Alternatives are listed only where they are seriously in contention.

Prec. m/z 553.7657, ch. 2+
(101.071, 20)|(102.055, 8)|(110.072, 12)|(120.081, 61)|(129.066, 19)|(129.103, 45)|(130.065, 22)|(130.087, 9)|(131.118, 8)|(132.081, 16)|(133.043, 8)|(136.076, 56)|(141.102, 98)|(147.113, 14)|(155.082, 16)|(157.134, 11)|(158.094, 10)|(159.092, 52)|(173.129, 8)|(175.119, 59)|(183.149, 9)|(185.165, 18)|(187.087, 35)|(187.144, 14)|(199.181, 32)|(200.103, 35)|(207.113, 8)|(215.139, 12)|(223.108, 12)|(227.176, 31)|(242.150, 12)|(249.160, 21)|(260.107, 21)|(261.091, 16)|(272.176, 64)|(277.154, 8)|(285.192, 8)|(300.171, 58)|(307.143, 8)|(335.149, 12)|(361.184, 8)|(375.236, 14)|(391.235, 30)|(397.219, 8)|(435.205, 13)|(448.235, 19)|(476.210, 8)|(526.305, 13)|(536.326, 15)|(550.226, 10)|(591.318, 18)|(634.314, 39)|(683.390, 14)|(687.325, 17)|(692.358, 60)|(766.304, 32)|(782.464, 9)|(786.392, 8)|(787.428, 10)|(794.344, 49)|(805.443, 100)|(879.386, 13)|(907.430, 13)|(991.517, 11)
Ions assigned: {"y1 +R": 175.119, "y2 +C(+57.02)": 335.149, "y3 +L": 448.235, "y4 +W": 634.314, "y5 +C(+57.02)": 794.344, "y6 +L": 907.430, "b2 +AG": 129.066, "b3 +A": 200.103, "y1-17": 158.094, "a2": 101.071, "GAL internal": 242.150, "Imm-C(cam)": 133.043, "Imm-W": 159.092}
Possible peptides:
1. AGALC(+57.02)WLC(+57.02)R (99%)
PTMs: carbamidomethylation on C5 and carbamidomethylation on C8
Formula: C47H75N15O12S2
Precursor mass error: +0.7 ppm
Matched intensity: 23%
Bonds covered: 7 of 8
Precursor neutral mass: 1105.517 Da
Residues whose order the peaks leave open: A1-G2

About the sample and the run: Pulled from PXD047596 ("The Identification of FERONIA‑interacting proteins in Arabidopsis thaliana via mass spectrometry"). organism=Arabidopsis thaliana. The proteins had been digested by trypsin. The spectra come from Q Exactive HF-X, and fragmentation was by HCD.